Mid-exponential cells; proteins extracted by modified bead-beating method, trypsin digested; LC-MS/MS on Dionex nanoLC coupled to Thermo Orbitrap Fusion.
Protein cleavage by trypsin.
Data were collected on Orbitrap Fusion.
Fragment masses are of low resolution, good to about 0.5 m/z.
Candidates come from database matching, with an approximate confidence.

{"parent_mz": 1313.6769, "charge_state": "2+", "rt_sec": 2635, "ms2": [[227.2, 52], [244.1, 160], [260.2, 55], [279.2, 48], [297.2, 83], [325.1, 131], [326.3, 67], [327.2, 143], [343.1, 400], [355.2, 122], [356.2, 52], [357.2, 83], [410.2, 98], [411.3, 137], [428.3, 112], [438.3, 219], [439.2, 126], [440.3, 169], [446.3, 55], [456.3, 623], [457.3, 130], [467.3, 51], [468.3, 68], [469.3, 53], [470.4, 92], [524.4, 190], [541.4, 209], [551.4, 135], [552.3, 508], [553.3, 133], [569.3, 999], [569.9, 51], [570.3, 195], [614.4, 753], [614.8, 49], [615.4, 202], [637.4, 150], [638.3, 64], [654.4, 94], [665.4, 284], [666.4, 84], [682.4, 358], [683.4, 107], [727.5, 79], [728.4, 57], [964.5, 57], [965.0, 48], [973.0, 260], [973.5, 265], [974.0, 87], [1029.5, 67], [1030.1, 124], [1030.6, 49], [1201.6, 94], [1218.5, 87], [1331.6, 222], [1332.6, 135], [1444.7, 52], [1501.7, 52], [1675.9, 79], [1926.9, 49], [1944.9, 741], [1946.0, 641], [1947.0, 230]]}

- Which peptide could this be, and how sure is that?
  ENVLLIPATSSGENSGSNEIPAWIK - secure

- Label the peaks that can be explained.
  b2-NH3 227.2 | b2 244.1 | y2 260.2 | b3-H2O 325.1 | b3 343.1 | a4 or y3-H2O 428.3 | b4-H2O 438.3 | y3 446.3 | b4 456.3 | b4 isotope 457.3 | a5 541.4 | b5-H2O 551.4 | b5-NH3 552.3 | b5-NH3 isotope 553.3 | b5 569.3 | y5 614.4 | a6 654.4 | b6-NH3 665.4 | b6-NH3 isotope 666.4 | b6 682.4 | b6 isotope 683.4 | y6 727.5 | y19++ 973.0 | y20++ 1029.5 | y11 1201.6 | y13 1444.7 | y14 1501.7 | y16 1675.9 | y19-H2O 1926.9 | y19 1944.9 | y19 isotope 1946.0

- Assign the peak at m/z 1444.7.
  At m/z 1444.7: y13, corresponding to the last 13 residues (ENSGSNEIPAWIK), charge 1+.

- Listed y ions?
  y2, y3, y5, y6, y11, y13, y14, y16, y19 and y20.